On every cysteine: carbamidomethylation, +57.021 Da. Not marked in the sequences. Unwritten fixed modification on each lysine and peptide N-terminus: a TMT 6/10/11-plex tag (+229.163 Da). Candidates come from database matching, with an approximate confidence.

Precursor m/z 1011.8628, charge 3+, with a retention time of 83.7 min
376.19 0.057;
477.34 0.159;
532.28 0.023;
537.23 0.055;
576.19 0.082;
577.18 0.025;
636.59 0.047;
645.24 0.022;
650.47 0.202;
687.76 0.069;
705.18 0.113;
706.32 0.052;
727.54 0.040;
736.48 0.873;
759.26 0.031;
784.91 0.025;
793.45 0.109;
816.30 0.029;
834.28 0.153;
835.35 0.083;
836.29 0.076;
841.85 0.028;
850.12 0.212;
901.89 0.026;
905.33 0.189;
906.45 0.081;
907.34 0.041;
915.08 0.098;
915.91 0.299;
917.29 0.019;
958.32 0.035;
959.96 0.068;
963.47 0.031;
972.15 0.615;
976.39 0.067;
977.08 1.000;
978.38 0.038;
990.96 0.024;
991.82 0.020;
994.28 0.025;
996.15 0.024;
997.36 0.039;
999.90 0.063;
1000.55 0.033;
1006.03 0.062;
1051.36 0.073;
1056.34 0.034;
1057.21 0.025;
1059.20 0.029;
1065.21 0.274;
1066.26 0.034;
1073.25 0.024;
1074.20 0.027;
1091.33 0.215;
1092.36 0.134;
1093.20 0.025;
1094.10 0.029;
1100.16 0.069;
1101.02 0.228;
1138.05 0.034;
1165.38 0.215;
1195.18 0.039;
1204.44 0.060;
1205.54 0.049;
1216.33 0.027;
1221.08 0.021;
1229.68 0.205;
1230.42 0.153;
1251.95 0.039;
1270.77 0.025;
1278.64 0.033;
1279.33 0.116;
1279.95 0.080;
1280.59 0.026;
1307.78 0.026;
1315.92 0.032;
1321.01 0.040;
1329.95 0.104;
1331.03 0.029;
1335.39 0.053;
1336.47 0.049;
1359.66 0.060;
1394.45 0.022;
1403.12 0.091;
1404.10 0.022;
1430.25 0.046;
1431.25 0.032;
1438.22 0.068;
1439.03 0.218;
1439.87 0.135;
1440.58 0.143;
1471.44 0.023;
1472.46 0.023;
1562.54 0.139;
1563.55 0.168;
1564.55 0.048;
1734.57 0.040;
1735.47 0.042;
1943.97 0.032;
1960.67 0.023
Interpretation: SSQLNSARPEGDNIMIWAEEVTK (prob. 99%)
Mods: only the fixed ones | Elemental formula: C125[13C]8H215N33[15N]2O43S | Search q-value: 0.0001 | Neutral mass: 3032.567 Da | Order not fixed by the main ion series: S1-Q3, S6-A7, P9-E10, G11-D12
Interpreted peaks:
477.34,y2
532.28,b3
576.19,y3
577.18,y3 M+1
645.24,b4
650.47,b10++
705.18,y4
706.32,y4 M+1
736.48,b12++
759.26,b5
793.45,b13++
816.30,y5-H2O
834.28,y5
835.35,y5 M+1
850.12,b14++
905.33,y6
906.45,y6 M+1
915.91,b15++
917.29,b7
972.15,b16++
1065.21,b17++
1091.33,y7
1092.36,y7 M+1
1101.02,b18++
1138.05,y18++
1165.38,b19++
1195.18,y19++
1204.44,y8
1205.54,y8 M+1
1229.68,b20++
1279.33,b21++
1329.95,b22++
1335.39,y9
1336.47,y9 M+1
1471.44,b12
1472.46,b12 M+1
1562.54,y11
1563.55,y11 M+1
1734.57,y13
1735.47,y13 M+1
1960.67,y15

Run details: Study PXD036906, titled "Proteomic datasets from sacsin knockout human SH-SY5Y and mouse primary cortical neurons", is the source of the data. Taxon: Mus musculus. Peptides were generated by digestion with trypsin. Dissociation method: CID. Fragment masses are of low resolution, good to about 0.5 m/z.